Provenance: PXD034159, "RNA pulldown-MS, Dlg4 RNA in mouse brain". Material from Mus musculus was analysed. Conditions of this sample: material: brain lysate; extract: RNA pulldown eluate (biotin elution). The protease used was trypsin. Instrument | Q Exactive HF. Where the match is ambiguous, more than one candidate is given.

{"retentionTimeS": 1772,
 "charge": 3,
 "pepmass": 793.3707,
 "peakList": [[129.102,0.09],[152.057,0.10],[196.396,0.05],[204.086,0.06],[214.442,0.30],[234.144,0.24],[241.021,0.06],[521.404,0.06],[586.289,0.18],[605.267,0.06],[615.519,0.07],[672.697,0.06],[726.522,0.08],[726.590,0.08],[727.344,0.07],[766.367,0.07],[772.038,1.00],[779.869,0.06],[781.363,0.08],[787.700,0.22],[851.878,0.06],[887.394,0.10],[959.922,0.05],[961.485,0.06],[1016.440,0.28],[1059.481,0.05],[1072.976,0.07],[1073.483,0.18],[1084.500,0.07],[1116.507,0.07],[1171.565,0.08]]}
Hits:
1. RQAQQDRDEM[Oxidation]AEEVASGNLSK (prob. 90%)
PTMs: oxidation on M10
Elemental formula: C93H156N32O39S
Calculated monoisotopic mass: 2377.0928 Da
Matched intensity: 54%
Bond coverage: 6 of 20
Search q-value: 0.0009
Protein match: Myosin-14 (Myh14, Q6URW6)
Location: 1725-1745
Species: Mus musculus
Observed mass: 2377.090 Da
Order taken from the database: R1-D6, R7-V14, S16-N18
Peaks accounted for: 129.10 y1-H2O | 234.14 y2 | 727.34 b6 | 772.04 p-CH4SO+++ | 787.70 p-NH3+++ | 851.88 b14++ | 887.39 b15++ | 1016.44 b18++ | 1072.98 b19++ | 1116.51 b20++